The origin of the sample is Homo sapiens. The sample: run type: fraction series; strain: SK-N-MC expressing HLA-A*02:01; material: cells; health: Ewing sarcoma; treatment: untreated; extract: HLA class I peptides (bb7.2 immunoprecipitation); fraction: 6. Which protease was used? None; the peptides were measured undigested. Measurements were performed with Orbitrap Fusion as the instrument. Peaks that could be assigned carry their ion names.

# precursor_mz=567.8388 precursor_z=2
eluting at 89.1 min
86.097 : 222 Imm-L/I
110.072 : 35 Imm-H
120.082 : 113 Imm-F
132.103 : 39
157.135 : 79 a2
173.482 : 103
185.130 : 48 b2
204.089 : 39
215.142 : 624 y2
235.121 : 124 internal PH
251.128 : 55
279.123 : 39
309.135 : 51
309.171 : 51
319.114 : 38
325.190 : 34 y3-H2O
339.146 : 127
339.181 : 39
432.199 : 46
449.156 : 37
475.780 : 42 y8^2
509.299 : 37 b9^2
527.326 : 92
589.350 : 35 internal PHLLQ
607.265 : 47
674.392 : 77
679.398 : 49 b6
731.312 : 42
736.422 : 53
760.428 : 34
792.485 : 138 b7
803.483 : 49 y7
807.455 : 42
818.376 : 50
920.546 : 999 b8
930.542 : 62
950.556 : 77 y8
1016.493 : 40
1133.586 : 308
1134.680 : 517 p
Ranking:
* ALFPHLLQPV 99%
Matched intensity: 68% | Bonds covered: 6 of 9 | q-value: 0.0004 | Protein match: Exportin-2 (CSE1L, P55060) | Neutral mass: 1133.663 Da | Stretches of unproven order: A1-L2, P4-L6